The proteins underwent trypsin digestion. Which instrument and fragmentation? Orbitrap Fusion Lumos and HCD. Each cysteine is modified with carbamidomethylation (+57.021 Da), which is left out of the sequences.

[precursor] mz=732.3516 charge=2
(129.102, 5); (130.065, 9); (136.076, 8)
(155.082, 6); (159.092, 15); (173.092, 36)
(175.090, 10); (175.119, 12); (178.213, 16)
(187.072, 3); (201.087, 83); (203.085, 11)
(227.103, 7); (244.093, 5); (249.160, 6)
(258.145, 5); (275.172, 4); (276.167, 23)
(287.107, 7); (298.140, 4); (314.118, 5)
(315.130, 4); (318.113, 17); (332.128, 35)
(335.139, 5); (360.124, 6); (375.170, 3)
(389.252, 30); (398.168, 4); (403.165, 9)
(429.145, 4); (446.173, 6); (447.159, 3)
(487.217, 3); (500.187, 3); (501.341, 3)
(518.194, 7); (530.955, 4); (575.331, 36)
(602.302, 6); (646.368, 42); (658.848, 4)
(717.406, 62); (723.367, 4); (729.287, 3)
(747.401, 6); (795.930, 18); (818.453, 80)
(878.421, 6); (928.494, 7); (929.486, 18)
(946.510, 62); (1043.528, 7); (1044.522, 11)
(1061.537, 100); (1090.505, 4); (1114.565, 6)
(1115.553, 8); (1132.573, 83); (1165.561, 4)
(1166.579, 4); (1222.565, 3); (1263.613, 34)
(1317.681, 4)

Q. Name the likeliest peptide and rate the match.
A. AEMADQTAAWLTR (confident, 99%)

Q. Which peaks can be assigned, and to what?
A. {"175.119": "y1", "276.167": "y2", "389.252": "y3", "575.331": "y4", "646.368": "y5", "717.406": "y6", "818.453": "y7", "946.510": "y8", "1061.537": "y9", "1132.573": "y10", "1263.613": "y11", "201.087": "b2", "332.128": "b3", "403.165": "b4", "518.194": "b5", "928.494": "y8-H2O", "929.486": "y8-NH3", "1043.528": "y9-H2O", "1044.522": "y9-NH3", "1114.565": "y10-H2O", "1115.553": "y10-NH3", "314.118": "b3-H2O", "729.287": "b7-H2O", "173.092": "a2", "375.170": "a4", "175.090": "int. MA-CO", "187.072": "int. AD", "203.085": "int. MA", "244.093": "int. DQ", "315.130": "int. ADQ", "318.113": "int. MAD", "446.173": "int. MADQ", "159.092": "imm(W)"}

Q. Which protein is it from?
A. Complement C4-B preproprotein (C4B, H9YW54), residues 1279 to 1291; it is shared, with other genes numbering 4.

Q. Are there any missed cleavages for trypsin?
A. It has none.